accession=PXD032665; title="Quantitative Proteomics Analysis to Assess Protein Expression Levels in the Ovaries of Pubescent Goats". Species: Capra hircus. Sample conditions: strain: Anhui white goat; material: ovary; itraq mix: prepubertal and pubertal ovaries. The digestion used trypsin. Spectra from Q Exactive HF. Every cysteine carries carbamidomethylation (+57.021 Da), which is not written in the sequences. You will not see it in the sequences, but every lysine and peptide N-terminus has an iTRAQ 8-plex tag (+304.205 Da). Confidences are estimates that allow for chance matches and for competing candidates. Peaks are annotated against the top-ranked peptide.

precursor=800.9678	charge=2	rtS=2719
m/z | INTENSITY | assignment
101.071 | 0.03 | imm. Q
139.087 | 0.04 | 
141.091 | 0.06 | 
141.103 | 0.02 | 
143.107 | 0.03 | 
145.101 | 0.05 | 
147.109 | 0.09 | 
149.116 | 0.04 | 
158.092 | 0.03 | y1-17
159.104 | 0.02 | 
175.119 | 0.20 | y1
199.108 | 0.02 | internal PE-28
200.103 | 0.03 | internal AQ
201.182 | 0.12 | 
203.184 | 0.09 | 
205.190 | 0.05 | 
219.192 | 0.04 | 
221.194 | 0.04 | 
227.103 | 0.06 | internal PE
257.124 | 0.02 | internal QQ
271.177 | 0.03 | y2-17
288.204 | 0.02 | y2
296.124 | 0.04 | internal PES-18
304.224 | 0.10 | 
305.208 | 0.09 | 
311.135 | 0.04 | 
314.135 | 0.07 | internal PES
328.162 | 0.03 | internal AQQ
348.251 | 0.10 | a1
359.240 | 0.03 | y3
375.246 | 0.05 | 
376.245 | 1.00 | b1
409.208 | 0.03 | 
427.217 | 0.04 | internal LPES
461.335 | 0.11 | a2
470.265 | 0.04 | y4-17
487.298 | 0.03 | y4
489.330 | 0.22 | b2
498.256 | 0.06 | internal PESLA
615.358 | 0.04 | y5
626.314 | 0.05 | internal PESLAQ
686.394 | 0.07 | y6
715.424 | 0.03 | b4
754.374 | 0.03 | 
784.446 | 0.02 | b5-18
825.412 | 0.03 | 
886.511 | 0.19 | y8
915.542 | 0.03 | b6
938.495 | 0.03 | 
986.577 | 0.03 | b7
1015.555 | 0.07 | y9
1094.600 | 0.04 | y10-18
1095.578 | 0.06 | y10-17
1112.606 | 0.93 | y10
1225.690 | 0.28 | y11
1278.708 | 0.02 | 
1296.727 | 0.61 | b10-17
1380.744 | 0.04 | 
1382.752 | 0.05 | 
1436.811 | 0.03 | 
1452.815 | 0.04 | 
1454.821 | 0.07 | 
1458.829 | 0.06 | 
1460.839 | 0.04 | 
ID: ALPESLAQQALR
Confidence: 0.99
Competing matches: nothing close
Formula: C63[13C]7H121N20[15N]O21; Calculated monoisotopic mass: 1599.9251 Da; Error: -2.5 ppm; Cleavages seen: 10 of 11; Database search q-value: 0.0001; Order taken from the database: S5-L6